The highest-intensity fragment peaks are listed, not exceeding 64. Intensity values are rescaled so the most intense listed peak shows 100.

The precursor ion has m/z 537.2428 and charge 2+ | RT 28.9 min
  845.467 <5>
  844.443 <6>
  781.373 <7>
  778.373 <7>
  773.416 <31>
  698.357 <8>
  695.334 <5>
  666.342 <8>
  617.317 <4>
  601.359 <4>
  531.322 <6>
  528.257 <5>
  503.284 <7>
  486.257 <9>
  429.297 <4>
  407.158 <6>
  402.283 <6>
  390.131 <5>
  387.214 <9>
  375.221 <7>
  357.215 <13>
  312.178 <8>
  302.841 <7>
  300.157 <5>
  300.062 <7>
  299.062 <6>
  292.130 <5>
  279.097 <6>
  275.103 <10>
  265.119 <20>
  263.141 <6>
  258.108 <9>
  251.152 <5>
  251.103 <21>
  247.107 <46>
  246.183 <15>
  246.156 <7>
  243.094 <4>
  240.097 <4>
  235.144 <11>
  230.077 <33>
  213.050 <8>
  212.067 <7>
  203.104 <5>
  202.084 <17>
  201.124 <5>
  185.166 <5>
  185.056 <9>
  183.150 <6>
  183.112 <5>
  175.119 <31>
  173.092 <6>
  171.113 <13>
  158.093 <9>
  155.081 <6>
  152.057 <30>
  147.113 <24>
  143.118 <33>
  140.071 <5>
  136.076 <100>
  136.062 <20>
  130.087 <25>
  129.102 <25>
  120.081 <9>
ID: EYDYQEVK (confidence 99%)
Calculated monoisotopic mass: 1072.4713 Da
Matched intensity: 35%
Taxon: Proteus mirabilis
Order not fixed by the main ion series: E1-Y2
Annotation:
147.113	y1
246.183	y2
375.221	y3
503.284	y4
666.342	y5
781.373	y6
129.102	y1-H2O
130.087	y1-NH3
357.215	y3-H2O
486.257	y4-NH3
275.103	b2-H2O
390.131	b3-H2O
265.119	a2
407.158	DYQ internal
136.076	imm Y

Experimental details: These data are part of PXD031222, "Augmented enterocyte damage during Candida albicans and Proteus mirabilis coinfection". The study's record names Candida albicans and Proteus mirabilis HI4320. Conditions of this sample: strain: HI4320; medium: KBM cell culture medium; treatment: none (unconditioned medium); time: 5 h. Digestion protease: trypsin. The peptides were measured on Q Exactive HF.